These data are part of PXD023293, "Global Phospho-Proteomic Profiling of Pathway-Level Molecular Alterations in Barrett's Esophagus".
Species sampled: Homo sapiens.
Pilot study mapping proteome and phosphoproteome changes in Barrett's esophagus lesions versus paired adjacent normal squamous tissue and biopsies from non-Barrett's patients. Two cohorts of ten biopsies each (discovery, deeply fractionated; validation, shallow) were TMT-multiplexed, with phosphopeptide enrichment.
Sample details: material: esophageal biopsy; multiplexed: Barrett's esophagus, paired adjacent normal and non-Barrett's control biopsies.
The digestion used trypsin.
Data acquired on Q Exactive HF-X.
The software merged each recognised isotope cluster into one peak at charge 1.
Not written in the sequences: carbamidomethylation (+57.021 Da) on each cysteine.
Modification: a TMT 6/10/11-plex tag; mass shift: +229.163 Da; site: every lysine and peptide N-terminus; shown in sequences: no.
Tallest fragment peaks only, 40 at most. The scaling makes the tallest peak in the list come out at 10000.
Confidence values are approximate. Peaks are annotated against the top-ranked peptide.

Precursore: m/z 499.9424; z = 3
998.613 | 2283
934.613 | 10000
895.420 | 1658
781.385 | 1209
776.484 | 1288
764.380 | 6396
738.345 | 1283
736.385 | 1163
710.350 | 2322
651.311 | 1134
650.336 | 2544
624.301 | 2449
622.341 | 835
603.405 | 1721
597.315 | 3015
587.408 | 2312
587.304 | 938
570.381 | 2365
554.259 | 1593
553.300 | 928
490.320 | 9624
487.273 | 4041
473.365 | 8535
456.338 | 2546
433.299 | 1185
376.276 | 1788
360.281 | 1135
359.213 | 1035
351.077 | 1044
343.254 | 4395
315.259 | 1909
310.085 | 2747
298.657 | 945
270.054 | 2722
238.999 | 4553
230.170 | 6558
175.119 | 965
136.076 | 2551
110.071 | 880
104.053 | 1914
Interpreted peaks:
- y1 +K, 376.276
- y2 +G, 433.299
- y3 +G, 490.320
- y4 +L, 603.405
- b1 +E, 359.213
- b2 +Q, 487.273
- b3 +Y, 650.336
- b4 +N, 764.380
- b5 +M, 895.420
- a3, 622.341
- a4, 736.385
- imm(M), 104.053
- imm(Y), 136.076
- intact tag, 230.170
Candidate: EQYNMLGGK (near certain)
PTMs: only the fixed ones
Molecular formula: C60[13C]8H110N14[15N]2O19S
Calculated mass: 1496.8063 Da
Precursor error: -0.6 ppm
Cleavages seen: 8 of 8
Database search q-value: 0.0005
Species: Homo sapiens
Measured neutral mass: 1496.805 Da